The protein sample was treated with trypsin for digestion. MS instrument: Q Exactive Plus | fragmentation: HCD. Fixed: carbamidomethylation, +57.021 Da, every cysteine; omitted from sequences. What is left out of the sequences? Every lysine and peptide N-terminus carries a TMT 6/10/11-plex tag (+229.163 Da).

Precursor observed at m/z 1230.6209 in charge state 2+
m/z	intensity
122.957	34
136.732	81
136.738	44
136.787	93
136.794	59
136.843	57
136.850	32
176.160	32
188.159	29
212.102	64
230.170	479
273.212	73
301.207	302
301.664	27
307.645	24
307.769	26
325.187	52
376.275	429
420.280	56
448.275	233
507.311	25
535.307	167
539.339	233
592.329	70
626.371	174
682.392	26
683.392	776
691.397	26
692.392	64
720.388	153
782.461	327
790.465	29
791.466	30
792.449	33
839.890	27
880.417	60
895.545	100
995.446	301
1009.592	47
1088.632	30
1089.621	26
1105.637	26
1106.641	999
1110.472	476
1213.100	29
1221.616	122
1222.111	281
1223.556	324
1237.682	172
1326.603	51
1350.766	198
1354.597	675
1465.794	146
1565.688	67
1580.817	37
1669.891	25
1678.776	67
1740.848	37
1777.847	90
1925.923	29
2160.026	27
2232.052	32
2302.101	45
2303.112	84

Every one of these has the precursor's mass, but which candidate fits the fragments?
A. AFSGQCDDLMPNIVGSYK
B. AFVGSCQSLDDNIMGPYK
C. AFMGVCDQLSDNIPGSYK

Answer: A
Tally of matched b and y ions: 28 for A, 6 for B and 8 for C.

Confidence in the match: 99%
Ion assignments: 212.10 -> int PN; 230.17 -> whole tag; 273.21 -> a1; 301.21 -> b1; 325.19 -> int PNI; 376.28 -> y1; 420.28 -> a2; 448.28 -> b2; 507.31 -> a3; 535.31 -> b3; 539.34 -> y2; 592.33 -> b4; 626.37 -> y3; 683.39 -> y4; 692.39 -> a5; 720.39 -> b5; 782.46 -> y5; 880.42 -> b6; 895.55 -> y6; 995.45 -> b7; 1009.59 -> y7; 1088.63 -> y8-H2O; 1089.62 -> y8-NH3; 1106.64 -> y8; 1110.47 -> b8; 1221.62 -> precursor-H2O^2; 1222.11 -> precursor-NH3^2; 1223.56 -> b9; 1237.68 -> y9; 1326.60 -> a10; 1350.77 -> y10; 1354.60 -> b10; 1465.79 -> y11; 1565.69 -> b12; 1580.82 -> y12; 1678.78 -> b13; 1740.85 -> y13; 1777.85 -> b14; 1925.92 -> y15; 2160.03 -> y17